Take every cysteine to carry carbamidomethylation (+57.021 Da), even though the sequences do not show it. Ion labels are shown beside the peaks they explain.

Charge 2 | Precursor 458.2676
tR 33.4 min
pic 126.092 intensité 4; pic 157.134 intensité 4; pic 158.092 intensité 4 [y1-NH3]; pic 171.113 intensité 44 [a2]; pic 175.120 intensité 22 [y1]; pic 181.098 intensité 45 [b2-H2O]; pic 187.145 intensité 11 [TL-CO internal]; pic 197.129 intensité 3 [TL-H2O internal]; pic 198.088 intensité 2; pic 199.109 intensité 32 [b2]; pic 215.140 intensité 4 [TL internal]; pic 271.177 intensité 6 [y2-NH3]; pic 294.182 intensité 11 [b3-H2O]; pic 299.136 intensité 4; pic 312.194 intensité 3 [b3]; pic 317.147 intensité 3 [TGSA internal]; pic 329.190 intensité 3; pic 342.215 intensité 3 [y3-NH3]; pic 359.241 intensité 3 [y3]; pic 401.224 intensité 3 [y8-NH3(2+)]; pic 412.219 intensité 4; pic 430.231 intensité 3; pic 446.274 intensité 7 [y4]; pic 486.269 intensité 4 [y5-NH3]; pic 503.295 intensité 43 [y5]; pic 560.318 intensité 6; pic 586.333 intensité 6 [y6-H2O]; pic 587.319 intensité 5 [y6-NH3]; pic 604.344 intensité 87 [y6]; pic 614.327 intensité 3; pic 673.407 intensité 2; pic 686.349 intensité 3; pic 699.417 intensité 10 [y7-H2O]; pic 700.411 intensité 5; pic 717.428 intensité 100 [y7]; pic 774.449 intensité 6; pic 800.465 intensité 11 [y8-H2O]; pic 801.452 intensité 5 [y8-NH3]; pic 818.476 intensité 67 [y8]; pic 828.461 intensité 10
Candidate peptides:
- PTLTGSALR 0.99
Mods: none
Precursor mass error: +2.3 ppm
Intensity explained: 90%
Backbone bonds with an ion: 7 of 8
From protein: von Willebrand factor A domain-containing protein 2 (VWA2, Q5GFL6)
Taxon: Homo sapiens
Observed mass: 914.521 Da
Residues the ladder does not order: A7-L8

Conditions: Species sampled: Homo sapiens. Ion dissociation was performed by HCD.